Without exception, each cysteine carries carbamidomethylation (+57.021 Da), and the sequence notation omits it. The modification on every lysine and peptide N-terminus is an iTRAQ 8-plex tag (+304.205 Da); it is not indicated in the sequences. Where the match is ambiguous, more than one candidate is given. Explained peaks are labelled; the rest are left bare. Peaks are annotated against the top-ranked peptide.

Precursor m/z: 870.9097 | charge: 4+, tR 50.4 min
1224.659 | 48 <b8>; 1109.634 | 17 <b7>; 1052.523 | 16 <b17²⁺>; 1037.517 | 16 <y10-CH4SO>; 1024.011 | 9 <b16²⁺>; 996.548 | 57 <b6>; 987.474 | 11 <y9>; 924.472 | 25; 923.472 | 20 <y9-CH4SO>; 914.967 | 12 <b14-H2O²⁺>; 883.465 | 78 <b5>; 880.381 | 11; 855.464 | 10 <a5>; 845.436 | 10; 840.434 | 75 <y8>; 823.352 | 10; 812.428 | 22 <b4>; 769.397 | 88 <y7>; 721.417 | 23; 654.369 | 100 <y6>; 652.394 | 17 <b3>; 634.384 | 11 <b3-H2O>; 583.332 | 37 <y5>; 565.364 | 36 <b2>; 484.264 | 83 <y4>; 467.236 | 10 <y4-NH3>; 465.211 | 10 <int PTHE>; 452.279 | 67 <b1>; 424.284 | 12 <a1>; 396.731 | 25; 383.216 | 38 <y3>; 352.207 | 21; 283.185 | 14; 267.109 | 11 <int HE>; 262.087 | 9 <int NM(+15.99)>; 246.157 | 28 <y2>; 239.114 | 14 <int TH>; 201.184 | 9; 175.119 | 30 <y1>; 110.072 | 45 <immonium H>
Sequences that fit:
- FLSCALIDPTHEGTAEGM(+15.99)ENM(+15.99)ADAVTHAR, 99%
Formula: C138[13C]7H230N41[15N]O51S3
Calculated monoisotopic mass: 3479.6062 Da
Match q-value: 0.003
Residues whose order the peaks leave open: P9-E16, M18-N20

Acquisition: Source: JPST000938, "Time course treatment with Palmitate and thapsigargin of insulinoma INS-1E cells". The analysed material came from Rattus rattus. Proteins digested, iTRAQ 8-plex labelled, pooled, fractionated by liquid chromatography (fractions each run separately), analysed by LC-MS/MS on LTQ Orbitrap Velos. Digestion was done with trypsin. Mass spectrometer: LTQ Orbitrap Velos. Fragmentation method: HCD.